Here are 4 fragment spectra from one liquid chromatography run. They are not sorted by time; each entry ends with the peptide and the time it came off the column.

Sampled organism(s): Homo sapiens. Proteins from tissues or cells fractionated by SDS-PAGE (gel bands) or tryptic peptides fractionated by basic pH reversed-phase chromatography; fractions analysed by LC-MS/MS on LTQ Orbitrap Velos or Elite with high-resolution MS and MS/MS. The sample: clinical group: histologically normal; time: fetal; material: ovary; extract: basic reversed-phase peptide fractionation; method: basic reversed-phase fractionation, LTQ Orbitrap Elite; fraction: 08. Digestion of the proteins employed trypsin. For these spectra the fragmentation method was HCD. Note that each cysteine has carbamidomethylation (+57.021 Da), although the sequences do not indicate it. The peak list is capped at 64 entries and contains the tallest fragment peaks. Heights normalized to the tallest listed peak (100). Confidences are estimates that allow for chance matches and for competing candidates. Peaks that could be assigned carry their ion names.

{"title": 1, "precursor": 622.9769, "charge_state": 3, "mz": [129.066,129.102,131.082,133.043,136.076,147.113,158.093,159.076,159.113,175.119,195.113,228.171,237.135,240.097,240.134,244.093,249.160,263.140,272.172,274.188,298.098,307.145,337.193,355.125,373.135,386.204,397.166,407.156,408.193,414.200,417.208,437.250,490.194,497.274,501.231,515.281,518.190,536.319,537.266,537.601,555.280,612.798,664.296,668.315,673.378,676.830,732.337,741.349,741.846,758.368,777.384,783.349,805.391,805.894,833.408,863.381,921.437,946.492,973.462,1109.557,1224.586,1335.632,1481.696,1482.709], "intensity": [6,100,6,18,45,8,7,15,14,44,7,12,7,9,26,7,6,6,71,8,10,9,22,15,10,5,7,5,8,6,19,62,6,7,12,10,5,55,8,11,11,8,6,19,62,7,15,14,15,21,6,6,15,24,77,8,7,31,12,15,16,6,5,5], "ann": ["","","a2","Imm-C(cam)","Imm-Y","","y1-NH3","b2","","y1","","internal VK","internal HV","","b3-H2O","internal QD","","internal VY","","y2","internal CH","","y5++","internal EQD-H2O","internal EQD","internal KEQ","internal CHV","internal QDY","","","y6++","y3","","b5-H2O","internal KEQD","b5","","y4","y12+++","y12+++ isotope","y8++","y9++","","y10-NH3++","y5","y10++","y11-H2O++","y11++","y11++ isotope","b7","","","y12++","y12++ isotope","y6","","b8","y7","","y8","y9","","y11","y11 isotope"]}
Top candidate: ASVKEQDYLCHVYVR - secure, 99%
RT: 40.1 min

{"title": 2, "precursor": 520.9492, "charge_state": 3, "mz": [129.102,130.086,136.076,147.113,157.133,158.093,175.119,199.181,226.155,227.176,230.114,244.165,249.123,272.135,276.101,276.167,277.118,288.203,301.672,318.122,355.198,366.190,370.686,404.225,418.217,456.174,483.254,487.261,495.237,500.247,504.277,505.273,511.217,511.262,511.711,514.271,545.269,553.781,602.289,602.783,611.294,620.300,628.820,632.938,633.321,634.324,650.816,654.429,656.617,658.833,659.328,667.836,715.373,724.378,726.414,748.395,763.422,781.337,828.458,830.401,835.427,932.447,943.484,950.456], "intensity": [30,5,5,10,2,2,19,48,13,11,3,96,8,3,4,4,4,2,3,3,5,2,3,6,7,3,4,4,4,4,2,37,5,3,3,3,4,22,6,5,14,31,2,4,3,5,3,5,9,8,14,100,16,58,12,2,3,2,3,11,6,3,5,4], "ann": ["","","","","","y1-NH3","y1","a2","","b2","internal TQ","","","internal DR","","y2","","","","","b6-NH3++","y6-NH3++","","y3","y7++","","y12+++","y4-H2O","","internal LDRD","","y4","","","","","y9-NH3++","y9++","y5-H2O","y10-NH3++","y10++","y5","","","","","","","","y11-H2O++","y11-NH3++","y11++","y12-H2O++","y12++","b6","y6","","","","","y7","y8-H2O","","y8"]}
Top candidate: LLLDRDSKDTQTR - secure, 99%
RT: 20.7 min

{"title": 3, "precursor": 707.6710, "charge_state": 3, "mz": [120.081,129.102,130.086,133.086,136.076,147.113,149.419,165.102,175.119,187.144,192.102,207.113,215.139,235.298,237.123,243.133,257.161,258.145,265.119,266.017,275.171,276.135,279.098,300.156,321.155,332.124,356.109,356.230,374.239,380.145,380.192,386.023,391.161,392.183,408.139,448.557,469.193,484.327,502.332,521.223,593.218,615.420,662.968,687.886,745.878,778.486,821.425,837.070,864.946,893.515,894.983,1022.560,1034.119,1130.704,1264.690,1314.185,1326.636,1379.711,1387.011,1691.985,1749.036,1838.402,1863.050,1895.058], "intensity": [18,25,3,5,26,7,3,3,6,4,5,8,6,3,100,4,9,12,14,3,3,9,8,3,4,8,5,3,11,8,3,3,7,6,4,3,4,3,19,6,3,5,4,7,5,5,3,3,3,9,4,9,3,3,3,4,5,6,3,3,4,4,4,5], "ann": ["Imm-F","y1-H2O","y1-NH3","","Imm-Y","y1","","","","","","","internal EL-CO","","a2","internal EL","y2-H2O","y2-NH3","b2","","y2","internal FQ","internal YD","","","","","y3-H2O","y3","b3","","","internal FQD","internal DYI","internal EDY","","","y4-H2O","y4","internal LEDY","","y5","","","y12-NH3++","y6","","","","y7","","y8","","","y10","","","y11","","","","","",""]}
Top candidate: TYDSFQDELEDYIKVQK - secure, 99%
RT: 64.4 min

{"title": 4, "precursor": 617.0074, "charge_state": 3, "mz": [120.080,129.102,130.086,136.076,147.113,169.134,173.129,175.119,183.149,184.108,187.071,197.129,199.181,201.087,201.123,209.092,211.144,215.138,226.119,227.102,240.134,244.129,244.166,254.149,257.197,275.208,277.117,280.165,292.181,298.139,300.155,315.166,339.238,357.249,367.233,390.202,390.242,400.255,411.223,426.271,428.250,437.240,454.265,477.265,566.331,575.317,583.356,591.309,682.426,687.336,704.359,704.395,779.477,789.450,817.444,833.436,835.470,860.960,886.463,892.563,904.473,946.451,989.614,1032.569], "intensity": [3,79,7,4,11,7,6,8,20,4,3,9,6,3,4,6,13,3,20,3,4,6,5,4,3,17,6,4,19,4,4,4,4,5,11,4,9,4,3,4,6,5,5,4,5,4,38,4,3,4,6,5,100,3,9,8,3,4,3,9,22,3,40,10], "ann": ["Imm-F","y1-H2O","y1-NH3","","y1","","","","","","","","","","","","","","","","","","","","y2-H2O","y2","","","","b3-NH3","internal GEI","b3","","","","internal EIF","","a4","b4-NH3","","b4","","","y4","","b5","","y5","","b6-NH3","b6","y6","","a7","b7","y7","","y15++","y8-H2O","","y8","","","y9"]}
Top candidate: KGEIFELKAELNSDKK - secure, 99%
RT: 40.7 min